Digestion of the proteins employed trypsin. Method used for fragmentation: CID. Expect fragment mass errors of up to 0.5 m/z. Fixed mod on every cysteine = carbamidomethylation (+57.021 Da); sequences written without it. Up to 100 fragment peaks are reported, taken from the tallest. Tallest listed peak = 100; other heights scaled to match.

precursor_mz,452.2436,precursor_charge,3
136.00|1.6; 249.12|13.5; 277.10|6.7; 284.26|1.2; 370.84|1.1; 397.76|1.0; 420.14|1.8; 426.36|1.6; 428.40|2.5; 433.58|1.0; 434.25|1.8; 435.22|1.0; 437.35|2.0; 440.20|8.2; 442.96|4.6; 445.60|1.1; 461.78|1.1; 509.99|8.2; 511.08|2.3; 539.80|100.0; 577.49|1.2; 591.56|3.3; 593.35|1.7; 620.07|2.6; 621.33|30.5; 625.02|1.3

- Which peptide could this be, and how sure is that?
  IYGVQFHPEVR[Label:13C(6)15N(4)]
Reliability: 99%

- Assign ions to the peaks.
  249.12 a2, 277.10 b2, 509.99 y4, 511.08 y4 isotope, 539.80 y9^2+, 621.33 y10^2+

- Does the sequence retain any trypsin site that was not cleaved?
  No site was missed.

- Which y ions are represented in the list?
  y4, y9 and y10.

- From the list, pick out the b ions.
  b2.